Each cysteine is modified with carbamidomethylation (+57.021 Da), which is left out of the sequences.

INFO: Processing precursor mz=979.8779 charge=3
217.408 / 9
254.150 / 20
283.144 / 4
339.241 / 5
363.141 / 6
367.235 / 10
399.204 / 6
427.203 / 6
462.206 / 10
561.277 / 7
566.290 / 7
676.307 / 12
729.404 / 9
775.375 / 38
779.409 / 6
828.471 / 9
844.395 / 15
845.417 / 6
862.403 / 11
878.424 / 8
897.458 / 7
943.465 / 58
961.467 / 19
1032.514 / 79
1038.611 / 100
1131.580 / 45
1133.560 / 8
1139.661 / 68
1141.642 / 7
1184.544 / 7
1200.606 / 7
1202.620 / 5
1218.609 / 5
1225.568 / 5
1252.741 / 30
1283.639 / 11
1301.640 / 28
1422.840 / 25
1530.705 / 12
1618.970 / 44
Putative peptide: [Gln->pyro-Glu]-QNHVVDVSVAVSTPVGLITPIVFNAHIK (prob. 0.99)
Formula: C135H217N35O38
Theoretical neutral mass: 2936.6124 Da
Error: -0.2 ppm
Species: Danio rerio
Precursor neutral mass: 2936.612 Da
Order not shown by the fragments: Q1-H3, P14-V15, G16-L17, P20-I21, F23-K28
Explained peaks:
- y6, 729.40
- y7, 828.47
- y9, 1038.61
- y10, 1139.66
- y11, 1252.74
- y13, 1422.84
- y15, 1618.97
- b3, 363.14
- b4, 462.21
- b5, 561.28
- b6, 676.31
- b7, 775.38
- b8, 862.40
- b9, 961.47
- b10, 1032.51
- b11, 1131.58
- b11++, 566.29
- b12, 1218.61
- b8-H2O, 844.40
- b9-H2O, 943.47
- b12-H2O, 1200.61
- b13-H2O, 1301.64
- internal PVG, 254.15
- internal PVGL, 367.24

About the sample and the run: Sample species: Danio rerio. Protease used: trypsin. Which instrument? Q Exactive HF. Note that fragments of known charge are reported as if singly charged.